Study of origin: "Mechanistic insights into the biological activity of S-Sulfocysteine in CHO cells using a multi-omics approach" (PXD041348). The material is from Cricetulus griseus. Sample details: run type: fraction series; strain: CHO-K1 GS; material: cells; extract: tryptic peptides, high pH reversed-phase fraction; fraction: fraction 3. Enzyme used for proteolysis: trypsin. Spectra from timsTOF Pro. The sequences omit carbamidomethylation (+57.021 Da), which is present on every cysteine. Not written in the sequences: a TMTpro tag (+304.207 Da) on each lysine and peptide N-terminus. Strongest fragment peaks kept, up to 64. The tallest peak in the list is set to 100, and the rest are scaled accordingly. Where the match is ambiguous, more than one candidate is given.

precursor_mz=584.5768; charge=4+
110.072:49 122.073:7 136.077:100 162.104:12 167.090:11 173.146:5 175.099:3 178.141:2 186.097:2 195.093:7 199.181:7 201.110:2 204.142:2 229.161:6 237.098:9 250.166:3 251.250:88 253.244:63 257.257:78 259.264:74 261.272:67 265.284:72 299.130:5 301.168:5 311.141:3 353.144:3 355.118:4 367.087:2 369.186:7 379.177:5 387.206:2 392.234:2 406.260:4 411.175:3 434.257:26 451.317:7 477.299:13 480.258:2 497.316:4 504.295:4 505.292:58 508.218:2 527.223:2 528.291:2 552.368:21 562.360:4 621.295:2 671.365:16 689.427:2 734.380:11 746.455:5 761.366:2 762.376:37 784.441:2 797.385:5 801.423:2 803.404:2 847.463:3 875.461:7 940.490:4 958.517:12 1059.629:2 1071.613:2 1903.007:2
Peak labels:
- 451.32: y1
- 552.37: y2
- 689.43: y3
- 746.46: y4
- 958.52: y6
- 1071.61: y7
- 434.26: b1
- 505.29: b2
- 762.38: b4
- 875.46: b5
- 406.26: a1
- 477.30: a2
- 734.38: a4
- 847.46: a5
- 387.21: internal CIL
- 508.22: internal PDGHT
- 110.07: imm H
- 136.08: imm Y
Best hit: EAPCILIYIPDGHTK
Confidence: confident, 99%
Mods: only the fixed ones | Chemical formula: C94[13C]14H173N21[15N]4O29S | Mass error: -5.2 ppm | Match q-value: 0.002 | Observed mass: 2334.278 Da | Residues whose order the peaks leave open: P3-C4, L6-Y8, P10-D11